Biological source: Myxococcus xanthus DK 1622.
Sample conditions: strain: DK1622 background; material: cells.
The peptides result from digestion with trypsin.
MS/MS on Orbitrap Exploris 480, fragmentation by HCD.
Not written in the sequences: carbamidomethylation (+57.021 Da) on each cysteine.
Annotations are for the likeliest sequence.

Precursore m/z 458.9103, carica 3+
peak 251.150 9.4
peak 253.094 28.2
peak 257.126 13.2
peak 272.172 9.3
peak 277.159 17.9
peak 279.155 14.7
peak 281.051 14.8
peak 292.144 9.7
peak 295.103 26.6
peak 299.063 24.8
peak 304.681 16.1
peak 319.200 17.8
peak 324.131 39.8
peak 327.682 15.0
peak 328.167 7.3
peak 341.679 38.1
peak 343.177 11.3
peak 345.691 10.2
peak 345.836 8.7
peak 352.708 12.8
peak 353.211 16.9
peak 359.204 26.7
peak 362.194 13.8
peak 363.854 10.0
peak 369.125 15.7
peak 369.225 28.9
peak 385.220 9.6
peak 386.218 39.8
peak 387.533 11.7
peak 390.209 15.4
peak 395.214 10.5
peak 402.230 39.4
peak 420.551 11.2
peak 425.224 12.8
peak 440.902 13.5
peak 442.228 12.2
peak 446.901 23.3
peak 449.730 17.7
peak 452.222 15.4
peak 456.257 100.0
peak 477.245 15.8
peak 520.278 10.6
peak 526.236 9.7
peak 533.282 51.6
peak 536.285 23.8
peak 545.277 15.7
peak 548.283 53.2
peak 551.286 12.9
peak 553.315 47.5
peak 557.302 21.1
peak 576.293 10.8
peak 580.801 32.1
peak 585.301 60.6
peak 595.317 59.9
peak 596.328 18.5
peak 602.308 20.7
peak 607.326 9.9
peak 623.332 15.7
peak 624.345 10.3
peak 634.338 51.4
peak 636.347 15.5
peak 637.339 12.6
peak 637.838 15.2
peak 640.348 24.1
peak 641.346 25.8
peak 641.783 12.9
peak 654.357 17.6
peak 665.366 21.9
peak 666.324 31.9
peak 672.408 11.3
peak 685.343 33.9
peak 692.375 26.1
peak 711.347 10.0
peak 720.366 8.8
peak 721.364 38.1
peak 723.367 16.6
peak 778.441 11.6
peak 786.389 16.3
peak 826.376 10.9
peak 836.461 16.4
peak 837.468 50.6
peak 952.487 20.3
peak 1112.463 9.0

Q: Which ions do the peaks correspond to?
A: 272.172 = y2, 386.218 = y3, 533.282 = y4, 634.338 = y5, 721.364 = y6, 385.220 = b4, 456.257 = b5, 553.315 = b6, 277.159 = b6²⁺, 654.357 = b7, 327.682 = b7²⁺, 536.285 = b6-NH3, 636.347 = b7-H2O, 637.339 = b7-NH3, 362.194 = b8-H2O²⁺, 257.126 = int. AQG

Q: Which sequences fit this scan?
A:
#1 KAQGAPTSTFNRP 99%

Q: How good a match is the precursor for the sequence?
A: Since the calculated m/z is 458.9090, the error works out to +2.8 ppm.

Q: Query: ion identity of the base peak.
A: Identity of m/z 456.257: b5 - the first 5 residues (KAQGA), charge 1+.